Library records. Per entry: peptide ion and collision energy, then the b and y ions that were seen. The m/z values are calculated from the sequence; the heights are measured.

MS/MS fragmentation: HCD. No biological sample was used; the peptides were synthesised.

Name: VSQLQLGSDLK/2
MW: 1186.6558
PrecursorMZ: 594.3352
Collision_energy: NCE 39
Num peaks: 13
147.113 91 y1
187.108 28 b2
260.197 89 y2
315.166 28 b3
375.224 17 y3
428.250 8 b4
462.256 25 y4
519.277 100 y5
632.361 89 y6
760.420 42 y7
873.504 56 y8
1001.563 10 y9
1088.595 15 y10

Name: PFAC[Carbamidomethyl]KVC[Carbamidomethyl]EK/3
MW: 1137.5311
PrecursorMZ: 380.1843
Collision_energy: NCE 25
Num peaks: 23
147.113 16 y1
218.597 1 y3++
245.128 19 b2
268.131 6 y4++
276.155 7 y2
302.649 4 b5++
316.166 11 b3
332.178 3 y5++
352.183 6 b6++
412.194 42 y6++
432.199 3 b7++
436.186 35 y3
447.712 80 y7++
476.196 7 b4
496.720 2 b8++
521.246 100 y8++
535.254 26 y4
604.291 3 b5
663.349 13 y5
703.360 1 b6
823.380 12 y6
863.390 1 b7
894.417 4 y7

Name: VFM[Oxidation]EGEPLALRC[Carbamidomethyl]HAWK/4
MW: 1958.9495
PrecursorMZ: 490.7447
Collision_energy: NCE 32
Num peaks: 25
147.113 17 y1
247.144 7 b2
333.192 19 y2
347.852 1 y8+++
394.180 9 b3
404.229 8 y3
417.897 53 y10+++
429.214 1 y6++
485.756 10 y7++
521.274 67 y8++
523.222 5 b4
541.288 2 y4
571.945 3 y14+++
577.816 41 y9++
580.244 8 b5
626.343 100 y10++
690.864 3 y11++
709.286 6 b6
719.375 16 y12++
783.896 13 y13++
806.339 1 b7
857.414 4 y14++
857.420 4 y6
970.504 2 y7
1041.541 3 y8

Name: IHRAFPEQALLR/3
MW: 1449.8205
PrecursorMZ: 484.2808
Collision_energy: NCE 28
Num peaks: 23
175.119 17 y1
201.147 2 y3++
239.648 2 b4++
251.150 12 b2
288.203 12 y2
300.695 2 y5++
313.182 38 b5++
361.708 21 b6++
401.287 27 y3
407.251 2 b3
413.743 47 y7++
426.230 38 b7++
472.324 72 y4
478.288 21 b4
490.259 26 b8++
525.778 13 b9++
600.383 77 y5
600.846 50 y10++
625.357 100 b5
669.375 71 y11++
729.425 28 y6
826.478 31 y7
851.452 26 b7

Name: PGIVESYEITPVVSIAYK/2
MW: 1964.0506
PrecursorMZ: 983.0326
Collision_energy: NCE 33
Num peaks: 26
147.113 14 y1
155.081 71 b2
268.166 100 b3
310.176 24 y2
367.234 28 b4
381.213 23 y3
494.297 12 y4
496.277 27 b5
581.329 28 y5
583.309 12 b6
680.398 15 y6
746.372 5 b7
849.453 8 y15++
875.415 19 b8
876.519 43 y8
977.567 26 y9
988.499 14 b9
1089.546 17 b10
1090.651 17 y10
1219.693 13 y11
1285.667 4 b12
1382.757 11 y12
1384.736 4 b13
1469.789 14 y13
1598.831 13 y14
1697.900 7 y15

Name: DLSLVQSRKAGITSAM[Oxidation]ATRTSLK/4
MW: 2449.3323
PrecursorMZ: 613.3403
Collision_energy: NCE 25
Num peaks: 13
147.113 6 y1
229.118 20 b2
316.150 7 b3
591.811 3 y11++
599.000 6 y17+++
634.870 4 b12++
641.686 15 y18+++
674.709 32 y19+++
712.382 27 y14++
712.404 27 y20+++
731.055 5 b21+++
741.414 100 y21+++
768.750 3 b22+++

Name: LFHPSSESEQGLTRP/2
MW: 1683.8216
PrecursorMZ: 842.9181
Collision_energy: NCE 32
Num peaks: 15
272.172 1 y2
373.219 2 y3
398.219 60 b3
543.325 3 y5
644.312 12 y12++
671.383 4 y6
712.842 25 y13++
785.386 2 b14++
786.376 1 y14++
887.458 7 y8
1016.501 3 y9
1103.533 6 y10
1190.565 18 y11
1287.618 100 y12
1424.676 2 y13

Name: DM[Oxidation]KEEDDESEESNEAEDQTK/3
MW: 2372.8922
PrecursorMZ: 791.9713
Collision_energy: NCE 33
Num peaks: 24
147.113 11 y1
248.160 23 y2
263.070 16 b2
376.219 18 y3
391.165 7 b3
440.155 7 b7++
491.246 51 y4
504.677 13 b8++
520.207 10 b4
548.193 8 b9++
620.289 53 y5
649.250 18 b5
691.326 100 y6
764.277 20 b6
820.368 51 y7
879.304 18 b7
934.411 45 y8
1008.346 22 b8
1021.443 65 y9
1095.378 19 b9
1150.486 27 y10
1224.421 11 b10
1279.528 10 y11
1353.464 8 b11

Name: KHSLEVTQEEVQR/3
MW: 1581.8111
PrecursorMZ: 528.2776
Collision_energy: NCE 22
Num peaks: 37
175.119 23 y1
201.627 3 y3++
233.642 1 b4++
266.161 11 b2
298.164 6 b5++
303.178 34 y2
330.669 12 y5++
347.698 47 b6++
353.193 4 b3
394.698 49 y6++
398.222 94 b7++
402.246 50 y3
445.222 79 y7++
462.251 100 b8++
466.277 8 b4
494.757 13 y8++
526.772 87 b9++
531.289 73 y4
559.278 4 y9++
591.293 41 b10++
595.320 17 b5
615.820 3 y10++
640.828 12 b11++
659.336 3 y11++
660.331 92 y5
694.388 34 b6
704.857 7 b12++
727.865 5 y12++
788.390 38 y6
795.436 18 b7
889.437 15 y7
923.495 7 b8
988.506 2 y8
1052.537 3 b9
1117.548 1 y9
1181.580 1 b10
1280.648 1 b11

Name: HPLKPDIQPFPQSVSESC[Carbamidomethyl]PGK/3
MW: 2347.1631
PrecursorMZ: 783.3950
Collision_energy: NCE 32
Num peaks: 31
147.113 5 y1
204.134 6 y2
235.119 29 b2
301.187 50 y3
344.692 3 b6++
348.203 4 b3
401.235 3 b7++
461.218 13 y4
465.264 10 b8++
476.298 2 b4
513.790 13 b9++
539.745 1 y10++
548.250 19 y5
587.324 20 b10++
588.272 40 y11++
661.806 3 y12++
677.292 6 y6
688.378 4 b6
699.880 2 b12++
710.332 4 y13++
743.396 2 b13++
764.324 35 y7
801.462 5 b7
863.393 16 y8
929.520 20 b8
950.425 39 y9
1078.483 10 y10
1173.641 10 b10
1175.536 100 y11
1322.604 5 y12
1419.657 18 y13

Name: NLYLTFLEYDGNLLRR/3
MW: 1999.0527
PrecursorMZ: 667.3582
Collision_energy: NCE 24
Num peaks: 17
175.119 1 y1
228.134 22 b2
364.730 1 y6++
391.198 16 b3
422.243 1 y7++
503.775 1 y8++
504.282 3 b4
568.296 2 y9++
605.329 1 b5
624.838 5 y10++
698.373 10 y11++
728.453 2 y6
748.896 28 y12++
805.438 44 y13++
865.482 1 b7
886.970 100 y14++
943.512 1 y15++

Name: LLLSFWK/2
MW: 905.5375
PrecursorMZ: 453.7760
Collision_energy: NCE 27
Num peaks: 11
147.113 3 y1
227.175 40 b2
333.192 18 y2
340.259 3 b3
340.692 2 y5++
397.234 1 y6++
427.292 1 b4
480.261 9 y3
567.293 27 y4
680.377 100 y5
793.461 23 y6